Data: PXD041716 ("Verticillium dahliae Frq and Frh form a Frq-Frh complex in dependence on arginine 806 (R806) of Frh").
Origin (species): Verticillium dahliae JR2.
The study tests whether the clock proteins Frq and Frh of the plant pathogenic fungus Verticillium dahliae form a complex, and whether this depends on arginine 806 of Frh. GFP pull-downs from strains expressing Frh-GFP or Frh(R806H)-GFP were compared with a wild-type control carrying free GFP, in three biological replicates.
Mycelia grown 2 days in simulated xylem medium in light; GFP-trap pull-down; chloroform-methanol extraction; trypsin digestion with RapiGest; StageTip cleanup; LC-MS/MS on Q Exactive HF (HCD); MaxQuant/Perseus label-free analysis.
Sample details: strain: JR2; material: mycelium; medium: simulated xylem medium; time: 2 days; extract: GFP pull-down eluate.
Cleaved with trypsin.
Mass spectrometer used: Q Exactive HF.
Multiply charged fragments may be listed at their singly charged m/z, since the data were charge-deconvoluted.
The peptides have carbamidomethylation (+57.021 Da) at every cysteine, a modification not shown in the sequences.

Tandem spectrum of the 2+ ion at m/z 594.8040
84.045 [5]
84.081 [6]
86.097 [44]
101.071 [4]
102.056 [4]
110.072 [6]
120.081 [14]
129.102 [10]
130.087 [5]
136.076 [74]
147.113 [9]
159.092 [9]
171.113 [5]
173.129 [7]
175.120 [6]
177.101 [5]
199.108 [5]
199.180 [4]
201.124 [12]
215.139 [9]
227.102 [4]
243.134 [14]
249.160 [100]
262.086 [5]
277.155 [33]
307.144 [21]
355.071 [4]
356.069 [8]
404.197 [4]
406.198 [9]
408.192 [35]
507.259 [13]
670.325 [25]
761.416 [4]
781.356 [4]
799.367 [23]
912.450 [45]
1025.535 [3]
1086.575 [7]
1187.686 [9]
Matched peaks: [(147.113, "y1 +K"), (307.144, "y2 +C"), (408.192, "y3 +T"), (507.259, "y4 +V"), (670.325, "y5 +Y"), (799.367, "y6 +E"), (912.450, "y7 +I"), (1025.535, "y8 +I"), (277.155, "b2 +YI"), (129.102, "y1-H2O"), (130.087, "y1-NH3"), (781.356, "y6-H2O"), (249.160, "a2"), (173.129, "internal VT-CO"), (201.124, "internal VT"), (215.139, "internal IE-CO"), (243.134, "internal IE"), (262.086, "internal TC"), (406.198, "internal IEY"), (84.045, "imm E-H2O"), (84.081, "imm K-NH3"), (86.097, "imm L/I"), (102.056, "imm E"), (136.076, "imm Y")]
Plausible peptides:
1. YIIEYVTCK 99%
PTMs: only the fixed ones | Monoisotopic mass: 1187.5896 Da | Error: +3.2 ppm | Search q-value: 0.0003 | Observed mass: 1187.593 Da | Order taken from the database: none